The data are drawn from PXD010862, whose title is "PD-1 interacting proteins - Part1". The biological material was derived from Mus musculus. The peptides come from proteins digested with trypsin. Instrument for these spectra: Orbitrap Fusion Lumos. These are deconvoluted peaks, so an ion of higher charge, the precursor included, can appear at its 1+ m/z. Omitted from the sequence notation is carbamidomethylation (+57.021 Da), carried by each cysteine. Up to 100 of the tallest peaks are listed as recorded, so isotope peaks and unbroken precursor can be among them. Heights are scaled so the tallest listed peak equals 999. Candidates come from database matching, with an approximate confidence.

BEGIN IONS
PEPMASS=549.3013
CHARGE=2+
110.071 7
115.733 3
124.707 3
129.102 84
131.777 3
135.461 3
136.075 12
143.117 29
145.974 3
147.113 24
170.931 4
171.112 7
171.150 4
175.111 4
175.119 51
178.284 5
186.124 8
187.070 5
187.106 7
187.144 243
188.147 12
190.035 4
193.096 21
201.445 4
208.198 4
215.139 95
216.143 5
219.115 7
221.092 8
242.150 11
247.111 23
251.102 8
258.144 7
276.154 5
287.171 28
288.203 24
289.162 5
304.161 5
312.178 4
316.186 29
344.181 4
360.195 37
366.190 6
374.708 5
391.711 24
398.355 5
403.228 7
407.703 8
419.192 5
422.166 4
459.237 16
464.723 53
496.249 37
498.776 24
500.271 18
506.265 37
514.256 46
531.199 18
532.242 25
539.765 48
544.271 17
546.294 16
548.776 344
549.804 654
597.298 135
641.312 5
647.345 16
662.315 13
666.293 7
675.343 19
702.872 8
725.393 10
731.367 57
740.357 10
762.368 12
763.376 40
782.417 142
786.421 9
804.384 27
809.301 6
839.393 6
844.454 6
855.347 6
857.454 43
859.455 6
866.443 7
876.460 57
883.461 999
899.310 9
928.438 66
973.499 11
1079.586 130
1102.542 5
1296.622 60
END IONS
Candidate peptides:
1. TITGKTFSSR [99%]
Modifications: none
Elemental formula: C47H80N14O16
Theoretical neutral mass: 1096.5877 Da
Precursor error: +0.3 ppm
Bonds covered: 7 of 9
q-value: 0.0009
Protein: Actin-related protein 2/3 complex subunit 2 (Arpc2, Q9CVB6)
Protein's organism: Mus musculus
Interpreted peaks: 175.119 is y1, 186.124 is int(GK), 187.144 is a2, 188.147 is a2 isotope, 215.139 is b2, 216.143 is b2 isotope, 242.150 is b5-H2O^2+, 287.171 is int(TGK), 316.186 is b3, 391.711 is y7^2+, 496.249 is y4, 498.776 is y9^2+, 597.298 is y5, 725.393 is y6, 782.417 is y7, 866.443 is y8-NH3, 883.461 is y8